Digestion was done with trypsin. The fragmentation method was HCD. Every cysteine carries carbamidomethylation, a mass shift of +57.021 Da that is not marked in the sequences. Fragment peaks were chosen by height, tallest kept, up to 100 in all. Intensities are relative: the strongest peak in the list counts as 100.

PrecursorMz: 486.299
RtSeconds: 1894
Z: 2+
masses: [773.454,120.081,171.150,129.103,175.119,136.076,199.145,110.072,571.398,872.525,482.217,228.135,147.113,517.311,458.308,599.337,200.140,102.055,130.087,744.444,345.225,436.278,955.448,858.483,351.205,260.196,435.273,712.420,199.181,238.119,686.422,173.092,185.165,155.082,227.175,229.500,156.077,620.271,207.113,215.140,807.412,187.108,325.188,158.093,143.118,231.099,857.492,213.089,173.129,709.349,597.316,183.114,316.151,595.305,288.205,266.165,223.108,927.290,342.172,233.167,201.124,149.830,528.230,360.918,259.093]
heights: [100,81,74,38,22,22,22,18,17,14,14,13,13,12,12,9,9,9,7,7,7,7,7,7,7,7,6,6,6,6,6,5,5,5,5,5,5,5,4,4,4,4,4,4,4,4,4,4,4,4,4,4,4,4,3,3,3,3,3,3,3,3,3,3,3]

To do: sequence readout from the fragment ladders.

The precursor has m/z 486.299 and charge 2+, which gives a neutral mass of 970.583 Da.

Starting from water plus a proton (19.018), the y series reads from the C-terminus:
y1 175.119: +156.101 = R
y2 288.205: +113.086 = L/I
y3 345.225: +57.020 = G
y4 458.308: +113.083 = L/I
y5 571.398: +113.090 = L/I
y6 686.422: +115.024 = D
y7 773.454: +87.032 = S
y8 872.525: +99.071 = V
Intact peptide (MH+) less the final y ion: 99.07 = V

The matched peptide reads VVSDILGLR and has a calculated mass of 970.581 Da. Note that the steps do not separate L from I.

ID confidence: 0.99
Labelled peaks:
y1-NH3	158.09
a2	171.15
y1	175.12
b2	199.15
y2	288.21
int(SDI)	316.15
y3	345.23
y4	458.31
y5	571.40
y6	686.42
y7	773.45
y8	872.53